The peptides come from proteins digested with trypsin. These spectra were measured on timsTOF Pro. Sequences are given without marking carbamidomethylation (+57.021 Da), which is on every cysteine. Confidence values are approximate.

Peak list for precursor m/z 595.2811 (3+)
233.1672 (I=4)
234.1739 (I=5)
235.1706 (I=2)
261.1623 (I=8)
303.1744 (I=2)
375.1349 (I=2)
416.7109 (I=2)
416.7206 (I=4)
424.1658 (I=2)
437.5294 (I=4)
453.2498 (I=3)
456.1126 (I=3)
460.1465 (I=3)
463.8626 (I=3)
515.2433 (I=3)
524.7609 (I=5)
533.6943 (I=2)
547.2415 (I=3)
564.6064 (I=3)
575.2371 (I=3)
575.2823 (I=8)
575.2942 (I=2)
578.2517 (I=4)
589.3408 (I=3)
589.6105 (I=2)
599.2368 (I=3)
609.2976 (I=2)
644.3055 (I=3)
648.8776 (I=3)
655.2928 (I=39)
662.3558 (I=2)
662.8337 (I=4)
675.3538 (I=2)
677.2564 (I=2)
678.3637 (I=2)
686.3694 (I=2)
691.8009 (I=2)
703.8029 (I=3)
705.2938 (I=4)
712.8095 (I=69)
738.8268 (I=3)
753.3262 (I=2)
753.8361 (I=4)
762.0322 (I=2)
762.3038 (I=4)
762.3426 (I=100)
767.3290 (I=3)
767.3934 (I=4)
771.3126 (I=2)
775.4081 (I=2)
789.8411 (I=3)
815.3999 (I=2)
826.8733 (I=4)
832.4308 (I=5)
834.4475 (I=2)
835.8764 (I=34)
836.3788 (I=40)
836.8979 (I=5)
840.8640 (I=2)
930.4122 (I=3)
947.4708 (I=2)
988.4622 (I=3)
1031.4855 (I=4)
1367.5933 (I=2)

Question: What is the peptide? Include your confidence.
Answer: LFVDCTTDEDEKRR (confidence 0.99)

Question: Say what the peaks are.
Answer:
  233.1672 a2
  261.1623 b2
  375.1349 VDC internal
  416.7206 y6 2+
  524.7609 y8 2+
  575.2823 y9 2+
  589.6105 parent-NH3 3+
  655.2928 y10 2+
  686.3694 y5-NH3
  703.8029 y11-H2O 2+
  712.8095 y11 2+
  753.3262 y12-H2O 2+
  753.8361 y12-NH3 2+
  762.3426 y12 2+
  815.3999 y6-NH3
  826.8733 y13-H2O 2+
  832.4308 y6
  835.8764 y13 2+
  836.3788 y13 2+ isotope
  930.4122 y7-NH3
  947.4708 y7
  1031.4855 y8-NH3

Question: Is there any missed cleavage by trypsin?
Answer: Yes, 2; the enzyme did not cut after K12 and R13.

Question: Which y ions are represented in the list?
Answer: y6, y7, y8, y9, y10, y11, y12 and y13.

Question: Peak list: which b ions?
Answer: b2.

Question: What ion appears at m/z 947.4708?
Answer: The m/z 947.4708 peak is y7, meaning the last 7 residues (DEDEKRR), charge 1+.